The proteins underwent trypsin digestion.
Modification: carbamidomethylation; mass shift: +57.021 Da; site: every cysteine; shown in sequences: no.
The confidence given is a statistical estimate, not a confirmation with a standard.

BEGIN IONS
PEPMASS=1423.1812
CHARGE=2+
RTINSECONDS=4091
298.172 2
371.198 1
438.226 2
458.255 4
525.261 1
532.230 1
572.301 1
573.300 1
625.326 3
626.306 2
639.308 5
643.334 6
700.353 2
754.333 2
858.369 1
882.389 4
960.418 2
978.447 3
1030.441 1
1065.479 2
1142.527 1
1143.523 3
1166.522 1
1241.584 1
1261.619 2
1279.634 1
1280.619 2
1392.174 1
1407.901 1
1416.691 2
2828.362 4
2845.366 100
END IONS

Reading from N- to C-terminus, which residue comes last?
Residue: lysine (K).

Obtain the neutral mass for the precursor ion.
2844.348 Da, i.e. (m/z − 1.00728) × 2.

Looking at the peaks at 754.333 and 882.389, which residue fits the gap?
The gap equals 128.056 and corresponds to glutamine (Q), which has a residue mass of 128.059.

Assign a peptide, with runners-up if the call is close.
1. LTTAANAGDYSTLPDIVLM(ox)QDNSYQK, 99%

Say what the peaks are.
b3-H2O 298.172 | y3 438.226 | b5 458.255 | y4 525.261 | b6 572.301 | b7-H2O 625.326 | b7-NH3 626.306 | y5 639.308 | b7 643.334 | b8 700.353 | y6 754.333 | y7 882.389 | b10-H2O 960.418 | b10 978.447 | b11 1065.479 | y9 1142.527 | b12 1166.522 | y10 1241.584 | b13-H2O 1261.619 | b13 1279.634

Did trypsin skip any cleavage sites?
Zero.

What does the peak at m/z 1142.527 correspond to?
The signal at m/z 1142.527 is annotated y9: the last 9 residues (LMQDNSYQK), charge 1+.